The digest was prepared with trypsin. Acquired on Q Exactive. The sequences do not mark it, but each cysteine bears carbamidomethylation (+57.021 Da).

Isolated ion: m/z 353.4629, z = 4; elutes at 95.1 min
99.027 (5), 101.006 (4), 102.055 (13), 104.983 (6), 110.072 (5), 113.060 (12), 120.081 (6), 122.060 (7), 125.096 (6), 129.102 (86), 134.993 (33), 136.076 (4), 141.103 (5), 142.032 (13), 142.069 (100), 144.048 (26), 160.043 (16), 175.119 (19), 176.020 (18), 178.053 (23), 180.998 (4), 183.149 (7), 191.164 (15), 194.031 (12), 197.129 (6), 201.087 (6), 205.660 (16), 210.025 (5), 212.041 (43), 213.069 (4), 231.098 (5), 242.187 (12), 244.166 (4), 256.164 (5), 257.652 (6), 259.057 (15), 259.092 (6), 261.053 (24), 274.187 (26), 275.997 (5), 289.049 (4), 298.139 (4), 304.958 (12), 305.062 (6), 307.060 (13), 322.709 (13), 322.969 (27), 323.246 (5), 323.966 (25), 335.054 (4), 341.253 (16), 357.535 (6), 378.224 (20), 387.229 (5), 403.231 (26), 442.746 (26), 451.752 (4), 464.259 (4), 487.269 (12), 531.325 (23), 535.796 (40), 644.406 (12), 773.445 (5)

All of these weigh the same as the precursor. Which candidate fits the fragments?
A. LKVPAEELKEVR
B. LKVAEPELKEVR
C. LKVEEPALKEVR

A.

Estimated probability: 99%
Identified fragments:
imm. E	102.055
y1	175.119
b2	242.187
y4-NH3^2+	257.652
y2	274.187
PAE internal	298.139
y5^2+	322.709
b3-H2O	323.246
b3	341.253
y9^3+	357.535
y6-H2O^2+	378.224
y6^2+	387.229
y3	403.231
y7-H2O^2+	442.746
y7^2+	451.752
y8^2+	487.269
y4	531.325
y9^2+	535.796
y5	644.406
y6	773.445